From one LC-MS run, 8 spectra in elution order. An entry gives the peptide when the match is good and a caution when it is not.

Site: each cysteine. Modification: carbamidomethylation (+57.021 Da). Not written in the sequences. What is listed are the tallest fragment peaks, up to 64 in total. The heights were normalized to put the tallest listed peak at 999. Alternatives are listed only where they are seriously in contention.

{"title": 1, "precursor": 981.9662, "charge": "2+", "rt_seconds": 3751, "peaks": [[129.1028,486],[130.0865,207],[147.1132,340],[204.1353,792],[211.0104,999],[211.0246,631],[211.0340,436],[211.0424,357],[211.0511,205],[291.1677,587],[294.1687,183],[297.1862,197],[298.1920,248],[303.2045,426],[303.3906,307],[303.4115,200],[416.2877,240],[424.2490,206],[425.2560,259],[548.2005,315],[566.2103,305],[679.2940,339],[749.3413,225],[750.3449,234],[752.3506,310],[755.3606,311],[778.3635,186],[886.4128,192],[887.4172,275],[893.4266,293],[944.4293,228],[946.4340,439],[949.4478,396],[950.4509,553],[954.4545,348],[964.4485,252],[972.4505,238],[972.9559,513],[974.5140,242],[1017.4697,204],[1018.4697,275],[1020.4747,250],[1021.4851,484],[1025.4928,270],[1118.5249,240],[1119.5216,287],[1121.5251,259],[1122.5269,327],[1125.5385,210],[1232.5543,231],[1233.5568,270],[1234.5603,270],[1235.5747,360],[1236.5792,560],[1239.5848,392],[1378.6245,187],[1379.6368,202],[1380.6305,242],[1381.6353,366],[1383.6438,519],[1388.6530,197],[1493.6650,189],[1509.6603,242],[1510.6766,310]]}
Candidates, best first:
1. TSSGIEFNLAGHSNQESGK - 40%
Identified fragments: y1-H2O = 129.10, y1-NH3 = 130.09, y1 = 147.11, y2 = 204.14, y3 = 291.17, y7 = 749.34, y14-H2O²⁺ = 750.34, y8 = 886.41, b9 = 949.45, precursor-H2O²⁺ = 972.96, y13 = 1388.65

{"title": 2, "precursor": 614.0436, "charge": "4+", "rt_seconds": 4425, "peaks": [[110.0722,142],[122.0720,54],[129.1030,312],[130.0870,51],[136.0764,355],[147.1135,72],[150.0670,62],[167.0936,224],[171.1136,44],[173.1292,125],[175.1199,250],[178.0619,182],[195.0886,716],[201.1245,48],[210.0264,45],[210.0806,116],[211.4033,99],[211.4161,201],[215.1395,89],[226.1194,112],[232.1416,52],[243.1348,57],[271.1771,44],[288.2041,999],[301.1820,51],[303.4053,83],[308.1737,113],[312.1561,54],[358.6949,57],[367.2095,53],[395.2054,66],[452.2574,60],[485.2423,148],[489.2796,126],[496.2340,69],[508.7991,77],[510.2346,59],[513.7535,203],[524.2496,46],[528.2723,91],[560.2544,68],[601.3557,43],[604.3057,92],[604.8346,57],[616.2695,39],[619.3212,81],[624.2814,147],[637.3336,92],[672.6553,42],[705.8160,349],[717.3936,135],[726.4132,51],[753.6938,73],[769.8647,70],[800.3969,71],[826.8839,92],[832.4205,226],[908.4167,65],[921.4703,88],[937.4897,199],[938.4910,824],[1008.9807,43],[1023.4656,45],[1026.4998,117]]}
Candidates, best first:
1. GHIESLYNKYQECNDRVNGR at M+1 - 99%
Modified residues: only the fixed ones; Share of listed intensity explained: 36%; Stretches of unproven order: G1-H2, E12-N14, R16-N18
Identified fragments: Imm-H = 110.07, Imm-Y = 136.08, a2 = 167.09, y1 = 175.12, b2 = 195.09, y5³⁺ = 201.12, y2 = 232.14, y5²⁺ = 301.18, b3 = 308.17, y6²⁺ = 358.69, b5 = 524.25, y9²⁺ = 560.25, y5 = 601.36, b6-H2O = 619.32, y10²⁺ = 624.28, b6 = 637.33, y16³⁺ = 672.66, y11²⁺ = 705.82, y12²⁺ = 769.86, b7 = 800.40, y13²⁺ = 826.88, y14²⁺ = 908.42

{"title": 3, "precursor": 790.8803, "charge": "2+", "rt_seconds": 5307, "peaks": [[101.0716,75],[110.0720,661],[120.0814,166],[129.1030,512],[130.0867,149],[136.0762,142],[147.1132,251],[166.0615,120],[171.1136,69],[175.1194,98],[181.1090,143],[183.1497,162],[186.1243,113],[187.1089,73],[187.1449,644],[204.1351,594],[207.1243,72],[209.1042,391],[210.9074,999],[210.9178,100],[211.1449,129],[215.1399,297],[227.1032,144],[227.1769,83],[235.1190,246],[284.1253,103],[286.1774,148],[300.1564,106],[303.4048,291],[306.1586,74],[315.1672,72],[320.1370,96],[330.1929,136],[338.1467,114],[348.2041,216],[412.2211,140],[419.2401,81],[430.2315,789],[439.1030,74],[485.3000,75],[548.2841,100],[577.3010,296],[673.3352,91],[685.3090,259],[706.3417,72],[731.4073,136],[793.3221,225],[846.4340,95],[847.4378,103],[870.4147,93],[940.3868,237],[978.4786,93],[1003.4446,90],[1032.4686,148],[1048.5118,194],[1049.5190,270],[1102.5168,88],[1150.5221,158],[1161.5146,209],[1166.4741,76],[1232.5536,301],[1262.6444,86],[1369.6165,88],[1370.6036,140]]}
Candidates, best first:
1. LPHAEYYEFPEGK at M+1 - 99%
Modified residues: none; Share of listed intensity explained: 59%; Stretches of unproven order: L1-P2, P10-E11
Identified fragments: Imm-H = 110.07, Imm-F = 120.08, y1-H2O = 129.10, y1-NH3 = 130.09, Imm-Y = 136.08, y1 = 147.11, internal-HA-CO = 181.11, a2 = 183.15, y2-H2O = 186.12, y2-NH3 = 187.11, y2 = 204.14, internal-PH-CO = 207.12, internal-HA = 209.10, b2 = 211.14, internal-PE = 227.10, internal-PH = 235.12, internal-PEG = 284.13, internal-PHA = 306.16, y3-H2O = 315.17, internal-HAE-H2O = 320.14, b3-H2O = 330.19, internal-HAE = 338.15, b3 = 348.20, y4-H2O = 412.22, b4 = 419.24, y4 = 430.23, b5 = 548.28, y5 = 577.30, y11²⁺ = 685.31, y6 = 706.34, y8 = 1032.47, b9 = 1150.52, y9 = 1161.51, y10 = 1232.55, y11 = 1369.62

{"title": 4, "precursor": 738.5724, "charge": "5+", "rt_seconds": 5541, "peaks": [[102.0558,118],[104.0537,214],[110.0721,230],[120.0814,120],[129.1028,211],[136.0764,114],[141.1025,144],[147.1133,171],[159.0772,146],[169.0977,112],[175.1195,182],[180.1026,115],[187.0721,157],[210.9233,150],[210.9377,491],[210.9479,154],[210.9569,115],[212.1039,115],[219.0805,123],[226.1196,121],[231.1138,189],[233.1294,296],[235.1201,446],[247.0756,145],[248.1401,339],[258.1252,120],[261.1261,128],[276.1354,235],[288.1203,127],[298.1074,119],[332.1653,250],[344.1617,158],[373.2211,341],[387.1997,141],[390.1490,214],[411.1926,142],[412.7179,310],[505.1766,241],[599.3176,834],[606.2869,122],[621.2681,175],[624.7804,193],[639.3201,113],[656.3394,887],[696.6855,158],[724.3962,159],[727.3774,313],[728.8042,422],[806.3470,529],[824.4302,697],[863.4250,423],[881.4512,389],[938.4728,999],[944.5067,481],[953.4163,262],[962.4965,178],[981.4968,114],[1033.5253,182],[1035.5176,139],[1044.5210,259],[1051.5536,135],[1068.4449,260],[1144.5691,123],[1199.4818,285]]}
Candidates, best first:
1. HPYQEKEPLKPWPNQTNPYTGEIGGPAGPEPTR at M+3 - 90%
Modified residues: none; Share of listed intensity explained: 49%; Stretches of unproven order: H1-P2, Y3-N17, P18-E22, P29-E30, P31-T32
Identified fragments: Imm-E = 102.06, Imm-H = 110.07, Imm-Y = 136.08, internal-PA-CO = 141.10, internal-TG = 159.08, internal-PA = 169.10, y1 = 175.12, internal-GE = 187.07, internal-PN = 212.10, internal-GPA = 226.12, internal-PY-CO = 233.13, b2 = 235.12, internal-PY = 261.13, internal-TGE = 288.12, y3 = 373.22, y8²⁺ = 412.72, y5 = 599.32, y6 = 656.34, b17³⁺ = 696.69, y7 = 727.38, y8 = 824.43, y9 = 881.45, y10 = 938.47, b17-H2O²⁺ = 1035.52, b17²⁺ = 1044.52, y11 = 1051.55

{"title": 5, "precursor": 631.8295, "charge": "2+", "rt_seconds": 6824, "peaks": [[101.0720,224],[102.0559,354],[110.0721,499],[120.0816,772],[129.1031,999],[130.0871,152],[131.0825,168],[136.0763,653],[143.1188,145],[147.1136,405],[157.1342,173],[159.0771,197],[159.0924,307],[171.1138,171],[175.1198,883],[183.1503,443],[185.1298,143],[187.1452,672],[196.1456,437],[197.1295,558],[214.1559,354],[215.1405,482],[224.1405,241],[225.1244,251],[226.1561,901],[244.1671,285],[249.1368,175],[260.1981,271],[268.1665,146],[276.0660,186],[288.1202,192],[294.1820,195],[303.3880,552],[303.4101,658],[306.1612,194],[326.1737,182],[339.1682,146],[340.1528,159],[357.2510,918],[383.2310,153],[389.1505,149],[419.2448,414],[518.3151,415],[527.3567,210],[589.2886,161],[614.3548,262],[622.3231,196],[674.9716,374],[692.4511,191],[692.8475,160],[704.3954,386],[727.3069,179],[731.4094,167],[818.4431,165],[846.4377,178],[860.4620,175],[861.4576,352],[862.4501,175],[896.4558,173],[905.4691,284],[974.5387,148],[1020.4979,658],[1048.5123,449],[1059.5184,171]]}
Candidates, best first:
1. QLDSNWVLMR at M+1 - 99%
Modified residues: none; Share of listed intensity explained: 26%; Stretches of unproven order: Q1-L2
Identified fragments: a1 = 101.07, Imm-W = 159.09, y1 = 175.12, a2 = 214.16, b2-H2O = 224.14, b2-NH3 = 225.12, y2 = 306.16, b3-H2O = 339.17, b3-NH3 = 340.15, y3 = 419.24, y4 = 518.32, precursor-H2O²⁺ = 622.32, y5 = 704.40, b6-NH3 = 727.31, y6 = 818.44, y7 = 905.47, y8 = 1020.50

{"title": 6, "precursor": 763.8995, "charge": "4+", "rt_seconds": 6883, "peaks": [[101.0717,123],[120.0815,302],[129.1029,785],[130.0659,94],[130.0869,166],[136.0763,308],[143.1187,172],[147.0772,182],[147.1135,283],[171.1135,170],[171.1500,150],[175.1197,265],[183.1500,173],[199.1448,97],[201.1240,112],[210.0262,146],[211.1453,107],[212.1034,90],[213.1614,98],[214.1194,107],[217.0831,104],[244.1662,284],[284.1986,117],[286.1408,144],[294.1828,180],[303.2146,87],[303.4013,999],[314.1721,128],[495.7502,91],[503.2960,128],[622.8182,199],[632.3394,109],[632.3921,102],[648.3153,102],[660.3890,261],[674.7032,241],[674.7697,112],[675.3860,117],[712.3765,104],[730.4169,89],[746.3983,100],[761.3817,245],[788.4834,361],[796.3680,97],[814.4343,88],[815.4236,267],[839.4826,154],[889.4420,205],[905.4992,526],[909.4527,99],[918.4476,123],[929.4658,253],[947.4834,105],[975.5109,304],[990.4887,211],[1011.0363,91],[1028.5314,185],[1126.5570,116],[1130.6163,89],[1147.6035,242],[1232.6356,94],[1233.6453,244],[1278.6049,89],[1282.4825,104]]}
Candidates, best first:
1. LRSFGVKPILDYSVEEDITQEEAEKR at M+1 - 90%
Modified residues: none; Share of listed intensity explained: 23%; Stretches of unproven order: L1-V6, P8-I18, A23-E24
Identified fragments: Imm-Q = 101.07, Imm-F = 120.08, Imm-Y = 136.08, y1 = 175.12, y2 = 303.21, y8²⁺ = 495.75, y4 = 503.30, y5 = 632.34, a6 = 632.39, b6 = 660.39, y6 = 761.38, b7 = 788.48, y7 = 889.44, y8 = 990.49

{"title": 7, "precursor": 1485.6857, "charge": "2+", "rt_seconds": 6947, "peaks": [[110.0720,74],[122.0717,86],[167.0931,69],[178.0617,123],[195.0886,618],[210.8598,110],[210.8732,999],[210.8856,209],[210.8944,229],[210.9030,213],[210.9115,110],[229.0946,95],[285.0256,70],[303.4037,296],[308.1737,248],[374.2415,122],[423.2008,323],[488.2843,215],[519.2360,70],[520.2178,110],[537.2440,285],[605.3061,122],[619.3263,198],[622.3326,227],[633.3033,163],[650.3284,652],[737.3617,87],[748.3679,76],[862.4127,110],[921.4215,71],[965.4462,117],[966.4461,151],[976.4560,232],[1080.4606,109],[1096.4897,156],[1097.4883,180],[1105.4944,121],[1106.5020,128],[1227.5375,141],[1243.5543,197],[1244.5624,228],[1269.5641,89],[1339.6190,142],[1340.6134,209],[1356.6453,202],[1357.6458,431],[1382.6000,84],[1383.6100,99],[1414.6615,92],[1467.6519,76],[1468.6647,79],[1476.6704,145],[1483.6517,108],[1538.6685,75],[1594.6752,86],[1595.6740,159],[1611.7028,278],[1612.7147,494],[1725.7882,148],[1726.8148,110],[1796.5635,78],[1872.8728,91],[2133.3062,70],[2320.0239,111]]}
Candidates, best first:
1. GHLDNISNNMFIGATNYENNEMNNIK at M+3 - 90%
Modified residues: none; Share of listed intensity explained: 65%; Stretches of unproven order: G1-H2, G13-A14, N16-Y17, N24-K26
Identified fragments: Imm-H = 110.07, a2 = 167.09, b2 = 195.09, internal-NN = 229.09, b3 = 308.17, y3 = 374.24, b4 = 423.20, y4 = 488.28, b5-H2O = 519.24, b5-NH3 = 520.22, b5 = 537.24, y5 = 619.33, a6 = 622.33, b6-NH3 = 633.30, b6 = 650.33, b7 = 737.36, y6 = 748.37, y7 = 862.41, b9 = 965.45, b9+i = 966.45, y8 = 976.46, b10 = 1096.49, b10+i = 1097.49, y9 = 1105.49, y9+i = 1106.50, b11 = 1243.55, b11+i = 1244.56, b12-NH3 = 1339.62, b12-NH3+i = 1340.61, b12 = 1356.65, b12+i = 1357.65, y11 = 1382.60, y11+i = 1383.61, y12 = 1483.65, y14-NH3 = 1594.68, y14-NH3+i = 1595.67, y14 = 1611.70, y14+i = 1612.71

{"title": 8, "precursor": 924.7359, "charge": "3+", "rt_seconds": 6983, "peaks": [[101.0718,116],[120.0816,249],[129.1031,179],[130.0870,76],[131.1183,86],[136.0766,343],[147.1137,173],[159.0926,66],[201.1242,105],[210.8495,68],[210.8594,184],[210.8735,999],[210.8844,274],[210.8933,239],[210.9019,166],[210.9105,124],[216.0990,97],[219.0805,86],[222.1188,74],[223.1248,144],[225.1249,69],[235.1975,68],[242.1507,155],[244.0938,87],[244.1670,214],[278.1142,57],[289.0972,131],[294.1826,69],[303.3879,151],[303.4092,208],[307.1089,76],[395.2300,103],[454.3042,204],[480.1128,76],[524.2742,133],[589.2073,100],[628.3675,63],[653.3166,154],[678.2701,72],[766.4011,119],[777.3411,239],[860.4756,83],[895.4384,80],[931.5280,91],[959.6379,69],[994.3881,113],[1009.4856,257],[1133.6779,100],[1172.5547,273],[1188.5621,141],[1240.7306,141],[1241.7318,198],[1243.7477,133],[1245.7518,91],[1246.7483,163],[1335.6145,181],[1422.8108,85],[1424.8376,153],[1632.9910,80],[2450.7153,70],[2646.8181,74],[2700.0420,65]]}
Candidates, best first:
1. KCQCTVGCQAGDAYYNELEETFK at M+1 - 98%
Modified residues: only the fixed ones; Share of listed intensity explained: 33%; Stretches of unproven order: K1-T5, G7-C8, Q9-A13
Identified fragments: Imm-Q = 101.07, Imm-F = 120.08, y1-H2O = 129.10, y1-NH3 = 130.09, Imm-Y = 136.08, y1 = 147.11, internal-AGD = 244.09, y2 = 294.18, y3 = 395.23, y4 = 524.27, y5 = 653.32, b5 = 678.27, y6 = 766.40, b6 = 777.34, y7 = 895.44, b8 = 994.39, y8 = 1009.49, y9 = 1172.55, y10 = 1335.61

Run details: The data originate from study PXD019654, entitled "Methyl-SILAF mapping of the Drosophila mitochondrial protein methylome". The sample was prepared from Drosophila melanogaster. Enzyme: trypsin. Spectra were acquired by HCD fragmentation.